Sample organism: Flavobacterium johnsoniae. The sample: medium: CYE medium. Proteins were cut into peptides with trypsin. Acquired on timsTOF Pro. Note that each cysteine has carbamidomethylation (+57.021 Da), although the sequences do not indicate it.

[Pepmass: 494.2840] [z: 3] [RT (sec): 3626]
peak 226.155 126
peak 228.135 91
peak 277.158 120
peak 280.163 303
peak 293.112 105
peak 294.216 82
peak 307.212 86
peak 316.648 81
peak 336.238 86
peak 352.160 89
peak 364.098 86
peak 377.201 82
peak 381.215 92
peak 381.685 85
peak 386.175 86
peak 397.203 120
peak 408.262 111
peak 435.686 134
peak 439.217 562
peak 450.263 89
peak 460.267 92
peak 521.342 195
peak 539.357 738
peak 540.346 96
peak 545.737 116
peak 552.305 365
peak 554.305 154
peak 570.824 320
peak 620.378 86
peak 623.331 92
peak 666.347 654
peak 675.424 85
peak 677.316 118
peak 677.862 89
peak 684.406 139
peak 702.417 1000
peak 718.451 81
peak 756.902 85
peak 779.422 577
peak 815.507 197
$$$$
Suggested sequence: KPVTLYLNIYEK - confident
Formula: C71H113N15O19
Calculated mass: 1479.8337 Da
Precursor mass error: -2.4 ppm
Explained intensity: 64%
Backbone bonds with an ion: 6 of 11
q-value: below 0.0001
Observed mass: 1479.830 Da
Order not shown by the fragments: K1-P2, V3-L5, Y10-K12
Fragment assignments: 226.16: b2, 228.14: internal LN, 293.11: internal YE, 307.21: b3-H2O, 381.22: y6-H2O 2+, 408.26: b7 2+, 439.22: y3, 521.34: b5-H2O, 539.36: b5, 552.31: y4, 666.35: y5, 684.41: b6-H2O, 702.42: b6, 779.42: y6, 815.51: b7